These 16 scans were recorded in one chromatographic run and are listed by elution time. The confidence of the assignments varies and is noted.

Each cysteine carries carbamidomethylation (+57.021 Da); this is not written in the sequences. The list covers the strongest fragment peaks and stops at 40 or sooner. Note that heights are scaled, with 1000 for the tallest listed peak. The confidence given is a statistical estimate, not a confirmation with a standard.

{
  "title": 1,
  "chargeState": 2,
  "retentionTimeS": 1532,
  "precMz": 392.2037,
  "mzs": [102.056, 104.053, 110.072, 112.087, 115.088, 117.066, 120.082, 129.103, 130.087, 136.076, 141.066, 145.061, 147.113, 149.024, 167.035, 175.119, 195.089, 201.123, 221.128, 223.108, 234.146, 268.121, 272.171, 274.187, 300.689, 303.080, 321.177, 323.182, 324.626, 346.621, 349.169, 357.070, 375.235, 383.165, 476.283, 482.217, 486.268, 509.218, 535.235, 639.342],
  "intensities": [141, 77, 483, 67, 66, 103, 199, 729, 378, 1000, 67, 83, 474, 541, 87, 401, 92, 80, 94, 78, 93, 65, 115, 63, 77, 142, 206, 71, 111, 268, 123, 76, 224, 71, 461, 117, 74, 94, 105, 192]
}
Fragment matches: 175.119: y1 +R; 274.187: y2 +V; 375.235: y3 +T; 476.283: y4 +T; 639.342: y5 +Y; 145.061: b2 +GS; 117.066: a2; 112.087: R-NH3 immonium; 136.076: Y immonium
Match: GSYTTVR (prob. 99%)
Calculated monoisotopic mass: 782.3923 Da
Source protein: BTB/POZ domain-containing protein KCTD8 (KCTD8, Q6ZWB6)

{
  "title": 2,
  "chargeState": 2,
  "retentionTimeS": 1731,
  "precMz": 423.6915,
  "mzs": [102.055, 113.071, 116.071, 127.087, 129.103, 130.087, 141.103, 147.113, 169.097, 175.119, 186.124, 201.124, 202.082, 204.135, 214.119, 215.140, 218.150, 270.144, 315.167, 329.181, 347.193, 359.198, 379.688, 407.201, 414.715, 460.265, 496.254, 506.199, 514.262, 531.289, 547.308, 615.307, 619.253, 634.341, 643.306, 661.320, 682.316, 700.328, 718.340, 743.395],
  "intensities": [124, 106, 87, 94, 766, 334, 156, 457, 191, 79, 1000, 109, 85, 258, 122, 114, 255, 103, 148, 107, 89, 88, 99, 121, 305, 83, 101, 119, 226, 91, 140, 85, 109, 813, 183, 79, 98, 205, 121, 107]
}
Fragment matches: 116.071: y1 +P; 506.199: b5; 102.055: E immonium
Match: (pyro)-QGHAEPQP (prob. 90%)
Calculated monoisotopic mass: 845.3668 Da
Source protein: Cytosolic acyl coenzyme A thioester hydrolase (ACOT7, O00154)

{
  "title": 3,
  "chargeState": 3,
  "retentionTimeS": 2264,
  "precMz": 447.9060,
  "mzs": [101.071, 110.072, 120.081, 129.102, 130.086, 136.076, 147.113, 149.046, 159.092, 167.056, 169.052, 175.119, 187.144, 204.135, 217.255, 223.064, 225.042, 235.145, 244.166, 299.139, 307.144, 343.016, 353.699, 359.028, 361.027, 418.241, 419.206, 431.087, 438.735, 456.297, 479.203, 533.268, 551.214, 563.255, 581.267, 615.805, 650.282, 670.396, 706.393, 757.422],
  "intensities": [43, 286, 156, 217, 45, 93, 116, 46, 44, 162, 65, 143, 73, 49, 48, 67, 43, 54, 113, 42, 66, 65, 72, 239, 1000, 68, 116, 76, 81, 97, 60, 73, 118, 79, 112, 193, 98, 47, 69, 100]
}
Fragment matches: 147.113: y1 +K; 244.166: y2 +P; 129.102: y1-H2O; 130.086: y1-NH3
Match: VKGADINAEEAPK (prob. 60%)

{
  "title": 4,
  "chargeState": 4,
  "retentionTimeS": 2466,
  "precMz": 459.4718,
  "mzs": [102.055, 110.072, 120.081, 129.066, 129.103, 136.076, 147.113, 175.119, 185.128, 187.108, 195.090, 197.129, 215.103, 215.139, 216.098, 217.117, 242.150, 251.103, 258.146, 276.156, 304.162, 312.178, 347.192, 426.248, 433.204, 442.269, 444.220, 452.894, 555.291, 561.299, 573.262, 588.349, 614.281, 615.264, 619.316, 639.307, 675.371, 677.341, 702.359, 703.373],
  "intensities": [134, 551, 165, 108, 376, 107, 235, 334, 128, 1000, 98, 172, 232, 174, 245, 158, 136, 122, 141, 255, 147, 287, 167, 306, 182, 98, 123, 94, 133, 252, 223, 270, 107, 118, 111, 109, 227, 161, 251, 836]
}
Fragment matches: 175.119: y1 +R; 312.178: y2 +H; 615.264: y5 +GMD; 433.204: y7^2 +LH; 444.220: b4; 573.262: b5 +E; 639.307: b12^2; 102.055: E immonium; 110.072: H immonium
Match: ARDTEPQTALHGMDHR (prob. 90%)
Calculated monoisotopic mass: 1833.8540 Da
Source protein: IQ motif and SEC7 domain-containing protein 1 (IQSEC1, Q6DN90)

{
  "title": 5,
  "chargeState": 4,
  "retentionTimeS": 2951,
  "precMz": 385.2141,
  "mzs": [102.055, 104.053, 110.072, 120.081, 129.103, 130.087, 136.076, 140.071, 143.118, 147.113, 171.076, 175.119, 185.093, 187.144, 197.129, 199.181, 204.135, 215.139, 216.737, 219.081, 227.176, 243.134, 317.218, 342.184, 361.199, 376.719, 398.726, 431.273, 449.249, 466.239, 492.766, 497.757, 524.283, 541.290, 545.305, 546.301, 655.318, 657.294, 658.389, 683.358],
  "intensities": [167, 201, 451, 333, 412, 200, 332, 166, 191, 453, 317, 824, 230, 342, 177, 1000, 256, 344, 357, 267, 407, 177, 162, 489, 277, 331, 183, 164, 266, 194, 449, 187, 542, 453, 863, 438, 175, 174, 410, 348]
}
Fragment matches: 175.119: y1 +R; 431.273: y3 +QK; 546.301: y4 +D; 683.358: y5 +H; 342.184: y5^2; 398.726: y6^2 +L; 449.249: y7^2 +T; 492.766: y8^2 +S; 541.290: y9^2 +P; 361.199: y9^3; 227.176: b2 +LL; 199.181: a2; 185.093: internal PS; 187.144: internal TL-CO; 197.129: internal TL-H2O; 215.139: internal TL; 243.134: internal LE; 102.055: E immonium; 110.072: H immonium
Match: LLETPSTLHDQKR (prob. 99%)
Calculated monoisotopic mass: 1536.8260 Da
Source protein: Exocyst complex component 2 (EXOC2, Q96KP1)

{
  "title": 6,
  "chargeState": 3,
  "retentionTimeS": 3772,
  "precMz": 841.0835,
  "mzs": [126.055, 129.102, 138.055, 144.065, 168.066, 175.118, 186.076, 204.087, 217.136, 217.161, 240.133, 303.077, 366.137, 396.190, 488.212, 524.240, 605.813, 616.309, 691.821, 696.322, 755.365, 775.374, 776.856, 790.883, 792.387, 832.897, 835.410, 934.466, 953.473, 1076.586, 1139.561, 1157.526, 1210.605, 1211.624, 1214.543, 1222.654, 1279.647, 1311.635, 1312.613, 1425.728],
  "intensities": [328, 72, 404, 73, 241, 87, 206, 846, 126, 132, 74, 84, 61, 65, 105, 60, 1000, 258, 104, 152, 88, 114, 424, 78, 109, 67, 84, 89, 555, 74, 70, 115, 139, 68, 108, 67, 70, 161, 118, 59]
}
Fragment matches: 175.118: y1 +R; 1210.605: y11; 605.813: y11^2; 755.365: y14^2 +PSD; 790.883: y15^2 +A; 953.473: y18^2 +PEV; 488.212: b4; 616.309: b5 +K; 1311.635: b12; 696.322: b6-NH3; 775.374: b15-NH3^2; 217.136: a2; 835.410: prec-NH3^3
Match: FPDQKPEVAPSDPGTTAPPREER (prob. 90%)
Calculated monoisotopic mass: 2520.2245 Da
Source protein: Rabphilin-3A (RPH3A, Q9Y2J0)

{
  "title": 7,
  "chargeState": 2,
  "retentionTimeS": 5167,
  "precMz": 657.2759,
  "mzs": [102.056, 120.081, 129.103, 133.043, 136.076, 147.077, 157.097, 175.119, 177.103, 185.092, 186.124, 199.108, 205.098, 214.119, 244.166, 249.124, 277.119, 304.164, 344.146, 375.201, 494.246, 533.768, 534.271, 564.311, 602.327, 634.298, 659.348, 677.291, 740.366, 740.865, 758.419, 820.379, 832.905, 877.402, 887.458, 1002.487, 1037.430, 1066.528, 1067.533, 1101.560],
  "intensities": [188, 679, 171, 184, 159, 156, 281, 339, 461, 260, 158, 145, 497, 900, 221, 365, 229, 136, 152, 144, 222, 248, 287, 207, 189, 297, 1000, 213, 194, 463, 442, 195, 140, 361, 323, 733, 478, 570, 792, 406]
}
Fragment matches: 175.119: y1 +R; 304.164: y2 +E; 375.201: y3 +A; 634.298: y5 +CV; 820.379: y6 +W; 877.402: y7 +G; 1037.430: y8 +C; 277.119: b2 +FE; 249.124: a2; 102.056: E immonium; 120.081: F immonium; 133.043: C(cam) immonium
Match: FECGWCVAER (prob. 99%)
Calculated monoisotopic mass: 1312.5329 Da
Source protein: Plexin-A1 (PLXNA1, Q9UIW2)
Likely interfering peptide: VNVDEVGGEALGR, charge 2, m/z 657.84; its peaks: 214.119: b2; 602.327: y6; 659.348: y7; 758.419: y8; 887.458: y9; 1002.487: y10; 1101.560: y11

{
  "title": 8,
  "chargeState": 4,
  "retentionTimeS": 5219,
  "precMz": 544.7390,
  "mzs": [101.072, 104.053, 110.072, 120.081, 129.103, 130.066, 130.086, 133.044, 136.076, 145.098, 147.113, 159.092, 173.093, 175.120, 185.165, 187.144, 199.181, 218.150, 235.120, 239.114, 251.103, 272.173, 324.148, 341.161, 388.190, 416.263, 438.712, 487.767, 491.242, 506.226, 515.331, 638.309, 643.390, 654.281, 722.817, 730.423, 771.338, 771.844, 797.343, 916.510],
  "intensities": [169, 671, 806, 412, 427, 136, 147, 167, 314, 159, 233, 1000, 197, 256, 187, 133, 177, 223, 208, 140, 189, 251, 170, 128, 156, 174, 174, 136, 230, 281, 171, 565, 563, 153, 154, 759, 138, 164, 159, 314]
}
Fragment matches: 175.120: y1 +R; 491.242: y4 +ANM; 638.309: y5 +F; 388.190: y6^2 +H; 438.712: y7^2 +T; 654.281: y12^2; 722.817: y13^2 +H; 771.338: y14^2 +P; 101.072: Q immonium; 104.053: M immonium; 110.072: H immonium; 120.081: F immonium; 771.844: y14^2+i
Match: MNQNFPHGGAMDTHFANMR (prob. 90%)
Calculated monoisotopic mass: 2174.9197 Da
Source protein: Small G protein signaling modulator 1 (SGSM1, Q2NKQ1)

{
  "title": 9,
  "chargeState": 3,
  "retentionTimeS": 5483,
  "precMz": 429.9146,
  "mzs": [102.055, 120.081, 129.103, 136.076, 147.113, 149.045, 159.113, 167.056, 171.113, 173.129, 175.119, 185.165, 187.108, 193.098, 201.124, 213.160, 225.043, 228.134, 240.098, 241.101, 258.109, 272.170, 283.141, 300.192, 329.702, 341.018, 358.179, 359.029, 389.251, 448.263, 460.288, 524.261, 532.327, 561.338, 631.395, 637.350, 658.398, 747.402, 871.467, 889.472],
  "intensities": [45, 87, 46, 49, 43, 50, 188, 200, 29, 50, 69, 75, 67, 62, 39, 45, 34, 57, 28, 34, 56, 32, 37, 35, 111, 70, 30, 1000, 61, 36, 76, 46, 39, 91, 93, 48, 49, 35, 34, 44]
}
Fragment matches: 175.119: y1 +R; 389.251: y3 +TL; 460.288: y4 +A; 561.338: y5 +T; 747.402: y7 +GE; 889.472: y9 +AA; 187.108: b2 +SV; 300.192: b3 +L; 871.467: y9-H2O; 159.113: a2; 240.098: internal AGE-H2O; 258.109: internal AGE; 102.055: E immonium
Match: SVLVAAGETATLR (prob. 99%)
Calculated monoisotopic mass: 1286.7194 Da
Source protein: Tyrosine-protein phosphatase non-receptor type substrate 1 (SIRPA, P78324)

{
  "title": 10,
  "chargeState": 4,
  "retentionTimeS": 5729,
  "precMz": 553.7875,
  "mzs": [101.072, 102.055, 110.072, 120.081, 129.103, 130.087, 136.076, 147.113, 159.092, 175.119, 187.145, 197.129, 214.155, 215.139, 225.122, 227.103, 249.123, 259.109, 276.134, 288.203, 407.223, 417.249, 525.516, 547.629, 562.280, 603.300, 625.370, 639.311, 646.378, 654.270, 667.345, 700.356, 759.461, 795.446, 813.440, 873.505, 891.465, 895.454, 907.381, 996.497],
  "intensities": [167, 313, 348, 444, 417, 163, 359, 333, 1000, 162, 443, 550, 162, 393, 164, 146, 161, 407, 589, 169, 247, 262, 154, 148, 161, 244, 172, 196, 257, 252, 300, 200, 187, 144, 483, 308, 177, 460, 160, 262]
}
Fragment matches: 175.119: y1 +R; 603.300: y5; 813.440: y7 +PL; 407.223: y7^2; 525.516: y18^4; 562.280: b10^2; 700.356: b12^2 +LY; 110.072: H immonium; 120.081: F immonium; 136.076: Y immonium
Match: LPSVHPHHSMLYPLSHGFR (prob. 60%)

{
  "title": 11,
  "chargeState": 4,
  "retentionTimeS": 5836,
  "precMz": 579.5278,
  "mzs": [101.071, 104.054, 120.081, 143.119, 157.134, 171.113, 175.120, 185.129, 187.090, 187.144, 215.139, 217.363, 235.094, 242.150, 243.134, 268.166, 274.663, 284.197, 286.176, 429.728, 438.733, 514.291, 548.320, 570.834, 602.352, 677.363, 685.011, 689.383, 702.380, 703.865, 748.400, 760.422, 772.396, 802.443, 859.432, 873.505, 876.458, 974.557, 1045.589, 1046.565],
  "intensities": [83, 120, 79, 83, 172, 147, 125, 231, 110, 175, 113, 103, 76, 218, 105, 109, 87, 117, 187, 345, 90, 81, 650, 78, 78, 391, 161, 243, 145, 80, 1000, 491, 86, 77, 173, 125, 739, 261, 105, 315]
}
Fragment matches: 175.120: y1 +R; 703.865: y11^2; 772.396: y12^2 +H; 685.011: y17^3; 235.094: a2; 104.054: M immonium; 120.081: F immonium
Match: MMTGGFFHKEEFRPNAPYR (prob. 60%)
Likely interfering peptide: IATLASGLEVGK, charge 2, m/z 579.84; its peaks: 185.129: b2; 286.176: b3; 602.352: y6; 689.383: y7; 760.422: y8; 873.505: y9; 974.557: y10; 1045.589: y11

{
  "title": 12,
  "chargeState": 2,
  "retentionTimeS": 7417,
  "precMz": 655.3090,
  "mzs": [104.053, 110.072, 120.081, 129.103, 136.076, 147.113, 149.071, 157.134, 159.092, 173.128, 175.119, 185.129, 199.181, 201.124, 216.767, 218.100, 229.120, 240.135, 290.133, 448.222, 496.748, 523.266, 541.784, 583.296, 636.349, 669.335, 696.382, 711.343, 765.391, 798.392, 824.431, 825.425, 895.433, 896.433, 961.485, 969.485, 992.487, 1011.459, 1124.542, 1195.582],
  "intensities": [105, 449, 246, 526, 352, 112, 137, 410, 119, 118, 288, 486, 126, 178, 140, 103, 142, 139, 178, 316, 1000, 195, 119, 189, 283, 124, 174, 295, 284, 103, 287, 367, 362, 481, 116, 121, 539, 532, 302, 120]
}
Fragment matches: 175.119: y1 +R; 669.335: y5; 798.392: y6 +E; 895.433: y7 +P; 448.222: y7^2; 992.487: y8 +P; 496.748: y8^2; 290.133: a2; 104.053: M immonium; 136.076: Y immonium; 159.092: W immonium
Match: WMPPESIMYR (prob. 99%)
Calculated monoisotopic mass: 1308.5995 Da
Likely interfering peptide: LALDMEINAYR, charge 2, m/z 654.84; its peaks: 185.129: b2; 523.266: y4; 636.349: y5; 765.391: y6; 896.433: y7; 1011.459: y8; 1124.542: y9; 1195.582: y10

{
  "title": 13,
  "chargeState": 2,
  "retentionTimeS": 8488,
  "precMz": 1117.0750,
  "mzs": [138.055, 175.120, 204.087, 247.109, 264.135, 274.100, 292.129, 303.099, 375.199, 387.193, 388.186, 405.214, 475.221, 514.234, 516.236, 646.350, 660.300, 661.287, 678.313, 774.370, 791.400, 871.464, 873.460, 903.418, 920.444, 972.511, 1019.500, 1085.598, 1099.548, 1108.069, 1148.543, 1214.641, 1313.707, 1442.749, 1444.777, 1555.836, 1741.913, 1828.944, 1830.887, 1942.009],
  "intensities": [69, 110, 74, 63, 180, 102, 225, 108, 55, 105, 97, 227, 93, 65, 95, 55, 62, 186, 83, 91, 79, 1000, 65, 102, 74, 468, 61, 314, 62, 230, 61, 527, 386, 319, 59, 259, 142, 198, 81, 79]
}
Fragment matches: 175.120: y1 +R; 375.199: y3 +AE; 646.350: y6 +GTL; 871.464: y8 +PQ; 972.511: y9 +T; 1085.598: y10 +L; 1214.641: y11 +E; 1313.707: y12 +V; 1442.749: y13 +E; 1555.836: y14 +L; 1741.913: y16 +GE; 1828.944: y17 +S; 1942.009: y18 +L; 292.129: b2 +QY; 405.214: b3 +L; 678.313: b6 +SGE; 791.400: b7 +L; 920.444: b8 +E; 1019.500: b9 +V; 1148.543: b10 +E; 388.186: b3-NH3; 475.221: b4-NH3; 660.300: b6-H2O; 661.287: b6-NH3; 774.370: b7-NH3; 903.418: b8-NH3; 264.135: a2; 1108.069: prec-H2O^2
Match: QYLSGELEVELTPQGTLAER (prob. 99%)
Calculated monoisotopic mass: 2232.1274 Da
Source protein: Succinyl-CoA:3-ketoacid coenzyme A transferase 1, mitochondrial (OXCT1, P55809)

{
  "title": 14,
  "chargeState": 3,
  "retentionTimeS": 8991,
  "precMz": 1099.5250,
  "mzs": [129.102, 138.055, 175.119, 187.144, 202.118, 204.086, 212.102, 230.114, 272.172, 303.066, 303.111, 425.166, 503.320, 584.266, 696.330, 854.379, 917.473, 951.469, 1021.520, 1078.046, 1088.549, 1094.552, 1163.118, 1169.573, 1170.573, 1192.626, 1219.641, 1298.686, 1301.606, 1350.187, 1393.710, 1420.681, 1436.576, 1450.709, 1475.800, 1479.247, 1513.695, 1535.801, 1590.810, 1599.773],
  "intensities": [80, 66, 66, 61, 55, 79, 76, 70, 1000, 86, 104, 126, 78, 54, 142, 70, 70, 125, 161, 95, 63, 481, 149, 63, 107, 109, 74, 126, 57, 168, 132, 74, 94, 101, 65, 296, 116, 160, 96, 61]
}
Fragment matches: 175.119: y1 +R; 272.172: y2 +P; 696.330: y6; 854.379: y15^2; 1475.800: b15; 425.166: internal PPDD
Match: AGSENPSISLHVIGLNGPTHDLEMMPPDDPR (prob. 60%)

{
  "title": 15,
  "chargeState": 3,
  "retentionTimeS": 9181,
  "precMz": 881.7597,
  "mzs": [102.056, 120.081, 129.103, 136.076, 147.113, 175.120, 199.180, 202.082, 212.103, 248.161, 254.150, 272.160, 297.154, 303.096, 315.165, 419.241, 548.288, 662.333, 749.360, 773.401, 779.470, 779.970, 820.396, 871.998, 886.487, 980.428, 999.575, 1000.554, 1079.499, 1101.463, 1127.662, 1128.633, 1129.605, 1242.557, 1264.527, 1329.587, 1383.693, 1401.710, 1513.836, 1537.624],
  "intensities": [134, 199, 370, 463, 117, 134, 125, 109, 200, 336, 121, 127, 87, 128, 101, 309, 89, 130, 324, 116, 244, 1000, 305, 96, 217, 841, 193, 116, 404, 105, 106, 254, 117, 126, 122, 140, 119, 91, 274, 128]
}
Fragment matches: 175.120: y1 +R; 419.241: y3 +PF; 548.288: y4 +E; 662.333: y5 +N; 749.360: y6 +S; 820.396: y7 +A; 980.428: y8 +C; 1079.499: y9 +V; 1242.557: y10 +Y; 1329.587: y11 +S; 773.401: b7; 886.487: b8 +L; 999.575: b9 +L; 1128.633: b10 +E; 1401.710: b13 +GES; 1383.693: b13-H2O; 202.082: internal SN; 102.056: E immonium; 120.081: F immonium; 136.076: Y immonium
Match: KVTSLDELLEGESYVCASNEPFR (prob. 99%)
Calculated monoisotopic mass: 2642.2534 Da
Source protein: Serine/threonine-protein kinase DCLK2 (DCLK2, Q8N568)

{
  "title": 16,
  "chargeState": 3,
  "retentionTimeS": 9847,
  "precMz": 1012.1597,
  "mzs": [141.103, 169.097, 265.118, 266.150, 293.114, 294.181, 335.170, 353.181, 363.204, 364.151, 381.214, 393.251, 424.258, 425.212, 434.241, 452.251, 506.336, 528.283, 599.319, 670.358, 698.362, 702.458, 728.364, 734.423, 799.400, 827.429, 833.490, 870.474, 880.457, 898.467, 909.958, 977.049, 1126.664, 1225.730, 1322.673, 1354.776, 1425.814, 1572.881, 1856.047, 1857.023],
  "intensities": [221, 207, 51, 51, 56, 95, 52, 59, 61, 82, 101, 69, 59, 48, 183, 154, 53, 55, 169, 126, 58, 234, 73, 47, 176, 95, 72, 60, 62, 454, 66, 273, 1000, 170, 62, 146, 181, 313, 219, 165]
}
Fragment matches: 909.958: y15^2; 293.114: b2 +EY; 364.151: b3 +A; 265.118: a2
Match: EYALFSYNVEPIYQHSYTGYYVLSK (prob. 60%)
Likely interfering peptide: APPSVFAEVPQAQPVLVFK, charge 2, m/z 1012.57; its peaks: 169.097: b2; 266.150: b3; 294.181: y2; 353.181: b4; 393.251: y3; 452.251: b5; 506.336: y4; 599.319: b6; 670.358: b7; 702.458: y6; 799.400: b8; 898.467: b9; 1126.664: y10; 1225.730: y11; 1322.673: b13; 1354.776: y12; 1425.814: y13; 1572.881: y14

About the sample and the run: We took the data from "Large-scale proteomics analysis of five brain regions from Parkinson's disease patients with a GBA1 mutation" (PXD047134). The sample was prepared from Homo sapiens. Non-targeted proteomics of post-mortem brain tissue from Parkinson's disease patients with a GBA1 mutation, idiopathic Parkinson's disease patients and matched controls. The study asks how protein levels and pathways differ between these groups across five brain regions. Tissue lysed in 5% SDS, S-Trap digestion with trypsin, nanoUPLC C18 (T3 HSS) 150 min gradient, Q Exactive HFX, data-dependent acquisition Top20. Conditions of this sample: material: brain tissue; clinical group: idiopathic Parkinson's disease. Protease used: trypsin. Fragment ions were generated by HCD.